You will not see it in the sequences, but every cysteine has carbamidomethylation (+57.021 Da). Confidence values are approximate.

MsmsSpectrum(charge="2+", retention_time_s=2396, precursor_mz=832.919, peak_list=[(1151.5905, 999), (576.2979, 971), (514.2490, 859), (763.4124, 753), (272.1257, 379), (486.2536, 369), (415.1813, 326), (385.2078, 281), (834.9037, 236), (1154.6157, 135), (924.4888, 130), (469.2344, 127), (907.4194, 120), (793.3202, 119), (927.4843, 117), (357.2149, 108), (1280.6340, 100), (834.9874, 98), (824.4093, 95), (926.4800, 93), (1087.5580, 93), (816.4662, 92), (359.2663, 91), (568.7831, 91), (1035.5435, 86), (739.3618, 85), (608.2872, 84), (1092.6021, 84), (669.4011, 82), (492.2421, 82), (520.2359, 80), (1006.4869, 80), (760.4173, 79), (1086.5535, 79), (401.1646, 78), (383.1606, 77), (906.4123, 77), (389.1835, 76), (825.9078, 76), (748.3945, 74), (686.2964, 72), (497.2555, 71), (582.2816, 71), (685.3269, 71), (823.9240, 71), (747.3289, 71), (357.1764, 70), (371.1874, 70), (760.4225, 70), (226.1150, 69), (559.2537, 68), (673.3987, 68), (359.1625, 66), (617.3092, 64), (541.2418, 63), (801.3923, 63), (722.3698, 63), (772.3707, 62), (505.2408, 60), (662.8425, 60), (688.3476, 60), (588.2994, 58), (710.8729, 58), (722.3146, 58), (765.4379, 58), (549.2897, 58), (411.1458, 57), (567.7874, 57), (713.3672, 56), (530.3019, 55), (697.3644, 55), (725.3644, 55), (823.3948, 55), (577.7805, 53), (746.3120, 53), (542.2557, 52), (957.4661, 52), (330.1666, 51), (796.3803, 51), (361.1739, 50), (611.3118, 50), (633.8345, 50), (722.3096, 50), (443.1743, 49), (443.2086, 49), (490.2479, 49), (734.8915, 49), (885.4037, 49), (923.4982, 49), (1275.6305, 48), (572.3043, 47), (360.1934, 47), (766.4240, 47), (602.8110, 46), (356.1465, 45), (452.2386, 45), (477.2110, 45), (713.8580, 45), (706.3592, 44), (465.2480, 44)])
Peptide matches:
* GVDLEPQYPCFIVK: confident, 99%
Modifications: only the fixed ones; Molecular formula: C77H117N17O22S; Theoretical neutral mass: 1663.8280 Da; Backbone bonds with an ion: 7 of 13; Residues the ladder does not order: G1-D3, P9-F11, I12-K14
Fragment assignments:
* 272.1257 = b_3
* 357.2149 = a_4
* 359.2663 = y_3
* 385.2078 = b_4
* 389.1835 = internal PQY
* 486.2536 = a_5
* 514.2490 = b_5
* 567.7874 = y_9-NH3(2+)
* 576.2979 = y_9(2+)
* 611.3118 = b_6
* 617.3092 = internal PCFIV
* 688.3476 = y_11-H2O(2+)
* 697.3644 = y_11(2+)
* 739.3618 = b_7
* 763.4124 = y_6
* 823.9240 = parent-H2O(2+)
* 824.4093 = parent-NH3(2+)
* 885.4037 = b_8-NH3
* 926.4800 = y_7
* 1151.5905 = y_9
* 1280.6340 = y_10

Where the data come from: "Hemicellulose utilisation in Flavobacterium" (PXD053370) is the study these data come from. In terms of species, the sample is from Flavobacterium sp. F52. Sample conditions: material: whole cells; medium: minimal A medium with glucose. The peptides result from digestion with trypsin. For these measurements the instrument was Orbitrap Fusion.